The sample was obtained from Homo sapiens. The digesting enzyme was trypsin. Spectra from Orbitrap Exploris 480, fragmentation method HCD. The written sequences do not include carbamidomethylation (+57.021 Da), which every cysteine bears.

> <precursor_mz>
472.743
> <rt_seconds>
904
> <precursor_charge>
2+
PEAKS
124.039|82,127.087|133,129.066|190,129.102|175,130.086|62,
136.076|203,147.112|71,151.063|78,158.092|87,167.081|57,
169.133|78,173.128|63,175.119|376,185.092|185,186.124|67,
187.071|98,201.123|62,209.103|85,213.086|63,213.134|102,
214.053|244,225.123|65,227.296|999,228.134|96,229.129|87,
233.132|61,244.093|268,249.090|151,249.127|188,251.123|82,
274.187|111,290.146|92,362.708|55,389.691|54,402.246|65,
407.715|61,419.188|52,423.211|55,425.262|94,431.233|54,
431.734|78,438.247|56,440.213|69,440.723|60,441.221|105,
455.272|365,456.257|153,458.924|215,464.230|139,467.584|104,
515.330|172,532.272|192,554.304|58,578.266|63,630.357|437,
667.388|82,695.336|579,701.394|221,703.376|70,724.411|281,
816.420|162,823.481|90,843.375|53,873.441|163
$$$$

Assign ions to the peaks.
129.066: b2, 158.092: y1-NH3, 175.119: y1, 244.093: b3, 274.187: y2, 402.246: y3, 464.230: precursor-NH3^2+, 515.330: y4, 630.357: y5, 701.394: y6, 816.420: y7, 873.441: y8

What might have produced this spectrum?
{"AGDADLQVR": "99%"}

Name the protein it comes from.
Carbohydrate sulfotransferase 14 (CHST14, Q8NCH0), residues 97 to 105.